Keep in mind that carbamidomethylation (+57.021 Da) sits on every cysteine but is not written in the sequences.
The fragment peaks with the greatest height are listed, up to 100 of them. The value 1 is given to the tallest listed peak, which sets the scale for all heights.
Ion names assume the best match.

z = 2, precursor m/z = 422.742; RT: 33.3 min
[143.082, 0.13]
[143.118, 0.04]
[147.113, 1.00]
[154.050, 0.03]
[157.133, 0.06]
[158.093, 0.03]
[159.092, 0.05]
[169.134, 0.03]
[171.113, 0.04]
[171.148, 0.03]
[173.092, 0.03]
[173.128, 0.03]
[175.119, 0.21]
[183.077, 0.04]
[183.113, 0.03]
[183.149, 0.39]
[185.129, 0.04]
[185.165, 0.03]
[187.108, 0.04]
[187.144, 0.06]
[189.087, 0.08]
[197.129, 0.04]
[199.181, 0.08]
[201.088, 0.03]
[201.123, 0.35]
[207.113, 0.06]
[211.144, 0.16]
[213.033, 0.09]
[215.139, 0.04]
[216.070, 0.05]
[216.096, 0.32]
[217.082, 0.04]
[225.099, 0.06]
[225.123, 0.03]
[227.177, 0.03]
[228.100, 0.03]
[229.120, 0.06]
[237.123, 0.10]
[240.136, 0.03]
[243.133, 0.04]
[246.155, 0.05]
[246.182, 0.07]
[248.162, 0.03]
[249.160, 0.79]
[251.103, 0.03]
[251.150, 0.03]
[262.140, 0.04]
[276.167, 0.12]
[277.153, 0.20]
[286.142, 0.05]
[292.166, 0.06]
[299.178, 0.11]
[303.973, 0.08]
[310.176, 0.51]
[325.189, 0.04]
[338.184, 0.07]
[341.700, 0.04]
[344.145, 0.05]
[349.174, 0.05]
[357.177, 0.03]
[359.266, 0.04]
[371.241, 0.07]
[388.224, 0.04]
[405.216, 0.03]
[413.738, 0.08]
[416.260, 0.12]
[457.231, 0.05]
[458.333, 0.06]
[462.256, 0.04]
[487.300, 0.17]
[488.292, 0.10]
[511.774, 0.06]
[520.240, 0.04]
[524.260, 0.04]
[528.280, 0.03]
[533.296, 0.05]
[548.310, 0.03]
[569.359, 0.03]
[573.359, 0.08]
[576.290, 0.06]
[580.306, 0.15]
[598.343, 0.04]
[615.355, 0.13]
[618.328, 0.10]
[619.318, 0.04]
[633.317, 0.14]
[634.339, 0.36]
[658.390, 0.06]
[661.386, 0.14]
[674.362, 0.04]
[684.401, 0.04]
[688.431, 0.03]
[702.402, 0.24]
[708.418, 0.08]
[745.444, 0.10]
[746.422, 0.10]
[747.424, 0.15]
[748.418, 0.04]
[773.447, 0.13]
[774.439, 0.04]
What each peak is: y1 +K = 147.113, y2 +V = 246.182, y3 +L = 359.266, y4 +V = 458.333, y5 +D = 573.359, y6 +E = 702.402, y7 +A = 773.447, b2 +AA = 143.082, y6-H2O = 684.401, precursor-H2O 2+ = 413.738
Best hit: AAEDVLVK, 99%
PTMs: none
Formula: C37H65N9O13
Monoisotopic mass: 843.4702 Da
Backbone bonds with an ion: 7 of 7
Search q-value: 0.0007
Protein: Calsyntenin-1 (CLSTN1, F1MD95)
Position in protein: 247-254

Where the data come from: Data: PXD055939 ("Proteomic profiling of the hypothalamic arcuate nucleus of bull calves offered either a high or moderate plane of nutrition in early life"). The sample was sourced from Bos taurus. Recorded for this sample: material: hypothalamic arcuate nucleus. Proteins were subjected to digestion with trypsin. The peptide ions were fragmented by HCD; the mass spectrometer was Q Exactive HF.